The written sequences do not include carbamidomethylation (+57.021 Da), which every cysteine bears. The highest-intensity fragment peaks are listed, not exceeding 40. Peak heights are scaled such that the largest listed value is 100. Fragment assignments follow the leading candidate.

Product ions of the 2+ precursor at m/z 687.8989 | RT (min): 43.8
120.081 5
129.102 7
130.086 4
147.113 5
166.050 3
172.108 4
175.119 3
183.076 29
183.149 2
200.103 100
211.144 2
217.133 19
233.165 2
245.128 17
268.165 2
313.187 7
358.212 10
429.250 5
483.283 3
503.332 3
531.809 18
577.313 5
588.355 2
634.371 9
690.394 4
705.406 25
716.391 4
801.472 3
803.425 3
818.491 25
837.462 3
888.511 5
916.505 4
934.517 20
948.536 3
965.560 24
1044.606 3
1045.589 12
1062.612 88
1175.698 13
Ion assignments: 147.113 (y1) | 503.332 (y4) | 634.371 (y5) | 705.406 (y6) | 818.491 (y7) | 965.560 (y8) | 483.283 (y8^2) | 1062.612 (y9) | 531.809 (y9^2) | 1175.698 (y10) | 588.355 (y10^2) | 200.103 (b2) | 313.187 (b3) | 129.102 (y1-H2O) | 130.086 (y1-NH3) | 801.472 (y7-NH3) | 948.536 (y8-NH3) | 1044.606 (y9-H2O) | 1045.589 (y9-NH3) | 183.076 (b2-NH3) | 172.108 (a2) | 183.149 (int(LP-CO)) | 211.144 (int(LP)) | 217.133 (int(PF-CO)) | 245.128 (int(PF)) | 358.212 (int(LPF)) | 429.250 (int(PFLA)) | 716.391 (int(PFLAMR)) | 120.081 (imm F)
Putative peptide: AQLPFLAMRSLK
Confidence in the match: secure
Other candidates: none found
Modifications: none
Formula: C63H107N17O15S
Precursor error: -1.5 ppm
Observed mass: 1373.783 Da
Residues whose order the peaks leave open: A1-Q2, R9-L11

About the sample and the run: Fragmentation type: HCD. These are synthetic peptides, not a digest.